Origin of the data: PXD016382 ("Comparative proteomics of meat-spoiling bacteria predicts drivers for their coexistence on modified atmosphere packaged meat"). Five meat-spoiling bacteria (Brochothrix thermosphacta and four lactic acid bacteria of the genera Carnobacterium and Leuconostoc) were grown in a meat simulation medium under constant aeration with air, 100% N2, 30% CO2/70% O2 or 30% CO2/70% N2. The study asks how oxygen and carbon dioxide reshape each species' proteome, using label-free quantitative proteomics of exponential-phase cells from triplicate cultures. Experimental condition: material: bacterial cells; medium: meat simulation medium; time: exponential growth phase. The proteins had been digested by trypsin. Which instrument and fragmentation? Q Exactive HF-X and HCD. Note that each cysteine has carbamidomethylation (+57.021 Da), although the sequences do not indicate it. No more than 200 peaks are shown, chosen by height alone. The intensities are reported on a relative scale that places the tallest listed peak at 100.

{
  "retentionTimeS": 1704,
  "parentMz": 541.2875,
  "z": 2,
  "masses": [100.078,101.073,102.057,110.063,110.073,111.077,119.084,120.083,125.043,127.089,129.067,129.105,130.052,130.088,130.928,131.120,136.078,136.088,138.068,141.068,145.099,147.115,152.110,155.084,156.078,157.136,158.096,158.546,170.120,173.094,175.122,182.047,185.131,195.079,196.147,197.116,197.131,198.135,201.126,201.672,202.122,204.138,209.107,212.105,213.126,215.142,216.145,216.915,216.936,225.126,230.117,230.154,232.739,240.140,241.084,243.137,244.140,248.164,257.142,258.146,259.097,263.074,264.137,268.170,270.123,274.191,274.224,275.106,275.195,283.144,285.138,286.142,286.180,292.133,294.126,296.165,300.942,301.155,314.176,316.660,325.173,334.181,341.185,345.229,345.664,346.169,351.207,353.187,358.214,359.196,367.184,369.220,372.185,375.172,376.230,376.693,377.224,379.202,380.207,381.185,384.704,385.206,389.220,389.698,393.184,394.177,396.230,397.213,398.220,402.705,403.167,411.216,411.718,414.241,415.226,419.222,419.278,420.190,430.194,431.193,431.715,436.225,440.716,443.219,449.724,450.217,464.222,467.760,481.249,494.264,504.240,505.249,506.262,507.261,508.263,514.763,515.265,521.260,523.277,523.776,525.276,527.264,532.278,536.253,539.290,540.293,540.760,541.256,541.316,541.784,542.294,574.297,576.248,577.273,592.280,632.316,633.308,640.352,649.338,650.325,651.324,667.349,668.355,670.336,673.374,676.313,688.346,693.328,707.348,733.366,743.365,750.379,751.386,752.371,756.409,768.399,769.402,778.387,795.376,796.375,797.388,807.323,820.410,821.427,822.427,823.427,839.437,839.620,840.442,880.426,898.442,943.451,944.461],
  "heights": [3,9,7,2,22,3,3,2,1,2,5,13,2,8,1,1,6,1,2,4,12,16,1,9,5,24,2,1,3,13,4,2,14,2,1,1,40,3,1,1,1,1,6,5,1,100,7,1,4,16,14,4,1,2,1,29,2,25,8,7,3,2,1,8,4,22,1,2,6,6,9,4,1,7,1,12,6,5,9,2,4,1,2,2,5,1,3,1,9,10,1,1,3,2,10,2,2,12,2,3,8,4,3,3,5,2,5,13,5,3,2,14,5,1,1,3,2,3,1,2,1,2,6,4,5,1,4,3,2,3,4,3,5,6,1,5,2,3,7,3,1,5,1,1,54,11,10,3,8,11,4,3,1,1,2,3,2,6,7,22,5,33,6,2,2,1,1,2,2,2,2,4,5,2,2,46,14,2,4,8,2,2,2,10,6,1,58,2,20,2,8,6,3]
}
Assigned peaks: 215.142 [a2] | 839.437 [y7] | 539.290 [y4] | 768.399 [y6] | 667.349 [y5] | 243.137 [b2] | 248.164 [y2] | 650.325 [y5-NH3] | 840.442 [y7 isotope] | 147.115 [y1] | 225.126 [b2-H2O] | 769.402 [y6 isotope] | 230.117 [TQ internal] | 411.216 [y7-H2O(2+)] | 397.213 [b4-H2O] | 173.094 [AT internal] | 129.105 [y1-H2O] | 145.099 [AT-CO internal] | 296.165 [b3-H2O] | 540.293 [y4 isotope] | 821.427 [y7-H2O] | 359.196 [y3-NH3] | 358.214 [y3-H2O] | 101.073 [imm Q] | 155.084 [AT-H2O internal] | 314.176 [b3] | 130.088 [y1-NH3] | 384.704 [y6(2+)] | 216.145 [a2 isotope] | 102.057 [a1] | 649.338 [y5-H2O] | 292.133 [QY internal] | 668.355 [y5 isotope] | 822.427 [y7-H2O isotope] | 283.144 [ATQ-H2O internal] | 136.078 [imm Y] | 393.184 [TQY internal] | 212.105 [TQ-H2O internal] | 301.155 [ATQ internal] | 411.718 [y7-H2O(2+) isotope] | 651.324 [y5-NH3 isotope] | 464.222 [ATQY internal] | 325.173 [y5-H2O(2+)] | 230.154 [y2-H2O] | 385.206 [y6(2+) isotope] | 467.760 [y8-H2O(2+)] | 244.140 [b2 isotope] | 375.172 [TQY-H2O internal] | 286.180 [a3] | 334.181 [y5(2+)] | 532.278 [prec-H2O(2+)] | 823.427 [y7-H2O 2nd isotope] | 525.276 [b5-H2O] | 688.346 [b6-H2O] | 414.241 [LATQ internal] | 415.226 [b4] | 264.137 [QY-CO internal] | 202.122 [TQ-CO internal]
Best match: ELATQYQTK, probability 99%
Modifications: none
Elemental formula: C47H76N12O17
Calculated mass: 1080.5451 Da
Explained intensity: 57%
Cleavages seen: 6 of 8
Measured neutral mass: 1080.560 Da
Probable co-eluting peptide: ALEEIEKNH [z=2] - 156.078 [y1] | 185.131 [b2] | 270.123 [y2] | 398.220 [y3] | 443.219 [b4] | 527.264 [y4] | 640.352 [y5] | 898.442 [y7]